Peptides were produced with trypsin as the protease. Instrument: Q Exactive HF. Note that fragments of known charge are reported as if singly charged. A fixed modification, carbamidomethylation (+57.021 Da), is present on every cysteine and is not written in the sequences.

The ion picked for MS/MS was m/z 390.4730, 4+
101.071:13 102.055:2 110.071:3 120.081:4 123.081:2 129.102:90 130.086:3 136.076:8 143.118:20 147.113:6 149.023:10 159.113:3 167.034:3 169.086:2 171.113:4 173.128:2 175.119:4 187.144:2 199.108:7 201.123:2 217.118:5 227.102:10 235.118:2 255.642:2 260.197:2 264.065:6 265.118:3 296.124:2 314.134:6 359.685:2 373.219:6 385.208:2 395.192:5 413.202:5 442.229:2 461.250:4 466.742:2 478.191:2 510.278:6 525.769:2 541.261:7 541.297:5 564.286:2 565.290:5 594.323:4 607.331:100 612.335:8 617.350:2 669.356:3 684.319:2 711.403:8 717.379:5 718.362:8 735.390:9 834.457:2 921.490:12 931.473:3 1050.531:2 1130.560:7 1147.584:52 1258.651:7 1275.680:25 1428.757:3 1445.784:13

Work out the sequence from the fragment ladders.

The precursor, m/z 390.4730 with charge state 4+, has neutral mass 1557.863 Da.

y series, C-terminal residue first, counted from water plus a proton (19.018):
y2 217.118: +198.100 = perhaps P + T (order unknown)
y3 373.219: +156.101 = R
y4 510.278: +137.059 = H
y5 607.331: +97.053 = P
y6 735.390: +128.059 = Q
y7 834.457: +99.067 = V
y8 921.490: +87.033 = S
y9 1050.531: +129.041 = E
y10 1147.584: +97.053 = P
y11 1275.680: +128.096 = K
y13 1445.784: +170.104 = perhaps A + V, or G + L/I (order unknown)
The gap from the last y ion to the whole peptide (MH+) is 113.09, which corresponds to L/I

These steps get as far as L{170.104}KPESVQPHR{198.100}, leaving the gaps open. Any L could be I.

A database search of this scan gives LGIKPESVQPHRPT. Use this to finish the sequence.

- GI: calculated 170.106, observed 170.104
- PT: calculated 198.100, observed 198.100
The whole peptide comes to 1557.863 Da, against 1557.863 measured.

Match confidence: 99%
Peak annotations: {"Q immonium": 101.07, "y1-H2O": 102.06, "H immonium": 110.07, "a2": 143.12, "b2": 171.11, "y2-H2O": 199.11, "y2": 217.12, "int. PE": 227.10, "int. PH": 235.12, "y4++": 255.64, "int. PES-H2O": 296.12, "int. PES": 314.13, "y6-NH3++": 359.69, "y3": 373.22, "int. PESV": 413.20, "int. KPES": 442.23, "y8++": 461.25, "y4": 510.28, "y9++": 525.77, "int. PESVQ": 541.26, "y10-H2O++": 565.29, "y5": 607.33, "b13-H2O++": 711.40, "y6-H2O": 717.38, "y6-NH3": 718.36, "y6": 735.39, "y7": 834.46, "y8": 921.49, "y9": 1050.53, "y10-NH3": 1130.56, "y10": 1147.58, "y11-NH3": 1258.65, "y11": 1275.68, "y13-NH3": 1428.76, "y13": 1445.78}